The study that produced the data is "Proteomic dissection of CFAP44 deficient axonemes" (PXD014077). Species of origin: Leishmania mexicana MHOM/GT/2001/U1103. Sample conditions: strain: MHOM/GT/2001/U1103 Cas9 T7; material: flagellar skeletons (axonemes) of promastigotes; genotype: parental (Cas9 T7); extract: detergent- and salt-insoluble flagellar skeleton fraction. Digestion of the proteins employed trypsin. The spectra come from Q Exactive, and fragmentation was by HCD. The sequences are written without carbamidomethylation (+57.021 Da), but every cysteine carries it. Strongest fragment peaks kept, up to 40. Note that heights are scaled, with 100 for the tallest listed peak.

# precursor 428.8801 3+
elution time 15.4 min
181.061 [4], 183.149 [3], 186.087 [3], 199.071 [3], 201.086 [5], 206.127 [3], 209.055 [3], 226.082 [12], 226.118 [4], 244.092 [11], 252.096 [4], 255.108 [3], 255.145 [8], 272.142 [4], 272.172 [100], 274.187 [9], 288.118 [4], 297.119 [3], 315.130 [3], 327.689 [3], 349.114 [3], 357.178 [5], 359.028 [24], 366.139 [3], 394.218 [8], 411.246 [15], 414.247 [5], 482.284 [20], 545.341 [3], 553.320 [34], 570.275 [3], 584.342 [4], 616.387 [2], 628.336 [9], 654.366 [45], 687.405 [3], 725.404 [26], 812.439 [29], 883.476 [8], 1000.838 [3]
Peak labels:
274.19: y2 +VR
411.25: y3 +H
206.13: y3++
482.28: y4 +A
553.32: y5 +A
654.37: y6 +T
327.69: y6++
725.40: y7 +A
812.44: y8 +S
883.48: y9 +A
288.12: b3 +SAE
394.22: y3-NH3
186.09: internal NA
201.09: internal AE
226.08: internal EN-H2O
244.09: internal EN
297.12: internal AEN-H2O
315.13: internal AEN
Peptide matches:
1. SAENASATAAHVR (0.99)
Theoretical neutral mass: 1283.6218 Da; Share of listed intensity explained: 54%; Bonds covered: 9 of 12; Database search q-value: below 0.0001; Protein's organism: Leishmania mexicana; Measured neutral mass: 1283.618 Da